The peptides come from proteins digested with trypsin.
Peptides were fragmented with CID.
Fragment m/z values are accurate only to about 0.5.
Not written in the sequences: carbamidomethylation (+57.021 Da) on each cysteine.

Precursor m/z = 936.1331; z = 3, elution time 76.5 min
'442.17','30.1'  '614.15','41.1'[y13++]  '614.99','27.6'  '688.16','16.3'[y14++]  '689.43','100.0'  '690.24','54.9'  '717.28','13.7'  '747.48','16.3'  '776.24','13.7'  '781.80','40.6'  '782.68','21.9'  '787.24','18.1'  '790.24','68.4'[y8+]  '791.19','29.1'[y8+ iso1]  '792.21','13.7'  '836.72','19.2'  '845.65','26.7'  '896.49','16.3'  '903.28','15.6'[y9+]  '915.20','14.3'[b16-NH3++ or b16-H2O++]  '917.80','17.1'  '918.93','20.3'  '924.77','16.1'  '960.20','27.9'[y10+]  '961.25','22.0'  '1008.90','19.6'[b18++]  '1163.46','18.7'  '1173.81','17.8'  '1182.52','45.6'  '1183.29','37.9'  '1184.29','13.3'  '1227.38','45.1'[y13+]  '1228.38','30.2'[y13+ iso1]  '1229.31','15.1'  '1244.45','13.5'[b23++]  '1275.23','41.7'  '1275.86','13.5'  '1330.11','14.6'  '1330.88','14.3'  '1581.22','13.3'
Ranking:
1) IGHCNQANNM(ox)YLFPGIGLGTLLSGSR	very likely
Modified residues: oxidation on M10
Formula: C121H192N36O37S2
Theoretical neutral mass: 2805.3691 Da
Mass error: +3.0 ppm
Explained intensity: 30%
Bond coverage: 6 of 25
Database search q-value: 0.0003
Precursor neutral mass: 2805.377 Da
Residues the ladder does not order: I1-L12, P14-I16, G19-S23, G24-R26